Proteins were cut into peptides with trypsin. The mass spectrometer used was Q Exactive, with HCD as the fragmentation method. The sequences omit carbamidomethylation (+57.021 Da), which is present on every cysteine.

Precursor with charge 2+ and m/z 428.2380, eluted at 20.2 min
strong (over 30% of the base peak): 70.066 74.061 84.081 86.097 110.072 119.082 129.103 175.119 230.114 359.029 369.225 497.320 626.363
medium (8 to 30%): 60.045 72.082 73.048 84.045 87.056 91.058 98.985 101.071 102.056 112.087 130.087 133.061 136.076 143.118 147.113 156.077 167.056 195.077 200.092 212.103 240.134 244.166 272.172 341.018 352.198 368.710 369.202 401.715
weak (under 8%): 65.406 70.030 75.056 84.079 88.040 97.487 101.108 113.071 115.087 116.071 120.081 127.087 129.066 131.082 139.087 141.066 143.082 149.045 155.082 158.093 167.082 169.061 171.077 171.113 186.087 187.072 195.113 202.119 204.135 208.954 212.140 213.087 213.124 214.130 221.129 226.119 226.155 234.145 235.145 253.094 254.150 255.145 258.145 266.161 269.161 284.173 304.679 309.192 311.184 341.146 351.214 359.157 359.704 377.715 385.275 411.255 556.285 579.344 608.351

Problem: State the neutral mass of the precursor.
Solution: (m/z − 1.00728) × 2 = 854.461 Da.

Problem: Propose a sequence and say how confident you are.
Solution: TQEKPPR - near certain, 99%

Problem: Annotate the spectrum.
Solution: 70.066: immonium P, 74.061: a1, 84.045: immonium E-H2O, 84.081: immonium K-NH3, 101.071: immonium Q, 101.108: immonium K, 102.056: immonium E, 112.087: immonium R-NH3, 158.093: y1-NH3, 175.119: y1, 202.119: a2, 212.103: b2-H2O, 213.087: b2-NH3, 230.114: b2, 255.145: y2-NH3, 272.172: y2, 304.679: y5-H2O++, 341.146: b3-H2O, 351.214: y3-H2O, 352.198: y3-NH3, 359.157: b3, 368.710: y6-H2O++, 369.202: y6-NH3++, 369.225: y3, 377.715: y6++, 497.320: y4, 608.351: y5-H2O, 626.363: y5

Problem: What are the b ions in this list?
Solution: b2 and b3.

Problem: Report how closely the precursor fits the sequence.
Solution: The theoretical value, m/z 428.2378, yields a relative error of +0.5 ppm.

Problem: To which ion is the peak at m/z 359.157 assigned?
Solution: m/z 359.157 is labelled b3, which refers to the first 3 residues (TQE), charge 1+.

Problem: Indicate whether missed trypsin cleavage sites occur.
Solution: Count: 0.